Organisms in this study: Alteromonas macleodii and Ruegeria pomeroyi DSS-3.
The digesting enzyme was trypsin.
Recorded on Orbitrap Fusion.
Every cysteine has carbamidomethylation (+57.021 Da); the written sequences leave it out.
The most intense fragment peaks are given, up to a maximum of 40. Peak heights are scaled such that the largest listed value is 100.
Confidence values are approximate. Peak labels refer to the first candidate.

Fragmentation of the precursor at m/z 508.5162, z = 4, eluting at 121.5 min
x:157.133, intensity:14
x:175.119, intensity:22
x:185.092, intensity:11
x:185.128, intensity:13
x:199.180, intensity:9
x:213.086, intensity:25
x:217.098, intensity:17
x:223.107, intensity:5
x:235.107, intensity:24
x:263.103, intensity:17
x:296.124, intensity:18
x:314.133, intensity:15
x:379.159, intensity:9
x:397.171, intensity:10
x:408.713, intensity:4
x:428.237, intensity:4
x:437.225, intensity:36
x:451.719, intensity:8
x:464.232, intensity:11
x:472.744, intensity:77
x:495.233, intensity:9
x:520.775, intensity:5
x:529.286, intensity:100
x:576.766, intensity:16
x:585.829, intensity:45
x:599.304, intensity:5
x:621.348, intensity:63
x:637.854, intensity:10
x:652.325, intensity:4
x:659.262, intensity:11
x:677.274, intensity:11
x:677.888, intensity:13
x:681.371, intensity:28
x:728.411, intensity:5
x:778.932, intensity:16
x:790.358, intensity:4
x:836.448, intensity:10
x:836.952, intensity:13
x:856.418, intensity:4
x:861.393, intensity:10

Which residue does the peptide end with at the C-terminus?
R, arginine.

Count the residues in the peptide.
18 residues.

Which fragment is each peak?
y1 +R 175.119
y6^2 408.713
y7^2 +G 437.225
y8^2 +A 472.744
y9^2 +L 529.286
y10^2 +I 585.829
y11^2 +A 621.348
y12^2 +L 677.888
y13^2 +T 728.411
y14^2 +T 778.932
y15^2 +D 836.448
b2 +FD 263.103
b6 677.274
b7 +L 790.358
b8 +A 861.393
y3-NH3 428.237
y5-NH3 652.325
y7-NH3 856.418
y8-NH3^2 464.232
y9-NH3^2 520.775
b6-H2O 659.262
a2 235.107
internal-LA-CO 157.133
internal-DP-CO 185.092
internal-LA 185.128
internal-DP 213.086
internal-PDT-H2O 296.124
internal-PDT 314.133
internal-PDTTLA 599.304
y15^2 M+1 836.952

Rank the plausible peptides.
{"FDPDTTLAILAGFSHNRR": 0.99}

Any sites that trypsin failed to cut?
1 in total, after R17.

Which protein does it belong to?
Cobaltochelatase subunit CobS (SPO2853, Q5LPJ5, Ruegeria pomeroyi), residues 49 to 66.

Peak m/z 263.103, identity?
m/z 263.103 is due to b2, that is, the first 2 residues (FD), charge 1+.